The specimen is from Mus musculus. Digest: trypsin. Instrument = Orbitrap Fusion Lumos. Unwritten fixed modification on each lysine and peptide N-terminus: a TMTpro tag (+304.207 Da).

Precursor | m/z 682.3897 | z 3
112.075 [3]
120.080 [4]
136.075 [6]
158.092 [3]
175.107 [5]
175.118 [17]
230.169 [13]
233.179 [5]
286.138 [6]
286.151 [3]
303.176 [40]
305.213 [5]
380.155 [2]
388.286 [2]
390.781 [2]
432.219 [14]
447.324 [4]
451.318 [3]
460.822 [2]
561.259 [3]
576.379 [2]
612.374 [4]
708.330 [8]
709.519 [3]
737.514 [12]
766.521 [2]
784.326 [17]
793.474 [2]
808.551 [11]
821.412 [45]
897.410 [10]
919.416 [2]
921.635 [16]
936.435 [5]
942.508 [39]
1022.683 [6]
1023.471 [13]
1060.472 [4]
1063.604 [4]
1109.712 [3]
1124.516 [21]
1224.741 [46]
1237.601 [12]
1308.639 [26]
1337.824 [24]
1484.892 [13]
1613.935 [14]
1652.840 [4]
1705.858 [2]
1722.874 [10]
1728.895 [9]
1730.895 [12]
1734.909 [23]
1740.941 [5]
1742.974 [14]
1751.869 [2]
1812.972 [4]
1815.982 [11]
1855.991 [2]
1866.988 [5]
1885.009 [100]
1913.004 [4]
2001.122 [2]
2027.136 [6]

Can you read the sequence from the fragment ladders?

The neutral mass calculated from the precursor m/z 682.3897 and charge 3+ is 2044.147 Da.

We read the y series from the C-terminus, starting from water plus a proton (19.018):
y1 175.118: +156.100 = R
y2 303.176: +128.058 = Q
y3 432.219: +129.043 = E
y4 561.259: +129.040 = E
y5 708.330: +147.071 = F
y6 821.412: +113.082 = L/I
y7 936.435: +115.023 = D
y8 1023.471: +87.036 = S
y9 1124.516: +101.045 = T
y10 1237.601: +113.085 = L/I
y11 1308.639: +71.038 = A
Taking the last y ion from MH+ leaves 736.52 = K(+304.21) with the terminal +304.21

Here is the b series, read from the N-terminus and starting from a proton (1.007):
b1 737.514: +736.507 = K(+304.21) with the terminal +304.21
b2 808.551: +71.037 = A
b3 921.635: +113.084 = L/I
b4 1022.683: +101.048 = T
b5 1109.712: +87.029 = S
b6 1224.741: +115.029 = D
b7 1337.824: +113.083 = L/I
b8 1484.892: +147.068 = F
b9 1613.935: +129.043 = E
b10 1742.974: +129.039 = E
Subtract the last b ion from the whole peptide (MH+, less water): 284.17 = tentatively Q + R, order unknown

Peptide match KALTSDIFEEQR; calc. mass 2044.145 Da. The ladders do not distinguish L from I.

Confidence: firm
Assigned peaks:
120.080 imm F
158.092 y1-NH3
175.118 y1
286.151 y2-NH3
303.176 y2
305.213 tag ion
432.219 y3
561.259 y4
708.330 y5
709.519 a1
737.514 b1
808.551 b2
821.412 y6
919.416 y7-NH3
921.635 b3
936.435 y7
1022.683 b4
1023.471 y8
1109.712 b5
1124.516 y9
1224.741 b6
1237.601 y10
1308.639 y11
1337.824 b7
1484.892 b8
1613.935 b9
1742.974 b10